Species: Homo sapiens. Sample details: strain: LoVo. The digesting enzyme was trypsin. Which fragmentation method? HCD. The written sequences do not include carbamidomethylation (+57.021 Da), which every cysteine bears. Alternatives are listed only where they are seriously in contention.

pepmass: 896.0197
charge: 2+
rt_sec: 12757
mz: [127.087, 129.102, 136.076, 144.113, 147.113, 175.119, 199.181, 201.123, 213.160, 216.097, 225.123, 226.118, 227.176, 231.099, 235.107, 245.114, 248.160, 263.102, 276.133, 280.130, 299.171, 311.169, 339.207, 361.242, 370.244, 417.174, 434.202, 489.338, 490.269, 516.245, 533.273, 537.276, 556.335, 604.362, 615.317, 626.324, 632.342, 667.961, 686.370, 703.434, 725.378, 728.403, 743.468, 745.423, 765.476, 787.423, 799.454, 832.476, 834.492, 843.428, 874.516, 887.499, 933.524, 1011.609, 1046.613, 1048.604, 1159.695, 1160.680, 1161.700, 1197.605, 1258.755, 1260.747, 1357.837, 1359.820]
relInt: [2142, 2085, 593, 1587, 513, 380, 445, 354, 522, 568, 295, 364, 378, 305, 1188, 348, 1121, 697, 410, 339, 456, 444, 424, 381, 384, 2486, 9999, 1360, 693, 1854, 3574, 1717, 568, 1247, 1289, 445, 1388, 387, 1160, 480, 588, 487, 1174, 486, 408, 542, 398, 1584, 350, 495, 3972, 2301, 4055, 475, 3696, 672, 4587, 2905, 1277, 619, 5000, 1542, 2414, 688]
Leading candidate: [Carbamyl]-DFKVVLLTEVDKLTK
Assignment confidence: secure
Chemical formula: C82H139N19O25 | Calculated mass: 1790.0190 Da | Backbone bonds with an ion: 13 of 14 | Protein: Replication factor C subunit 3 (RFC3, P40938) | Residues: 128-142 | Neutral mass: 1790.025 Da | Residues whose order the peaks leave open: D1-F2
Annotated peaks:
* 434.202 = b3
* 1258.755 = y11
* 1159.695 = y10
* 933.524 = y8
* 1046.613 = y9
* 533.273 = b4
* 417.174 = b3-NH3
* 1357.837 = y12
* 887.499 = prec-NH3^2
* 129.102 = y1-H2O
* 516.245 = b4-NH3
* 832.476 = y7
* 632.342 = b5
* 489.338 = y4
* 615.317 = b5-NH3
* 604.362 = y5
* 743.468 = y13^2
* 248.160 = y2
* 213.160 = int. VL
* 147.113 = y1
* 728.403 = b6-NH3
* 745.423 = b6
* 703.434 = y6
* 199.181 = int. LL-CO
* 361.242 = y3
* 227.176 = int. LL
* 231.099 = int. TE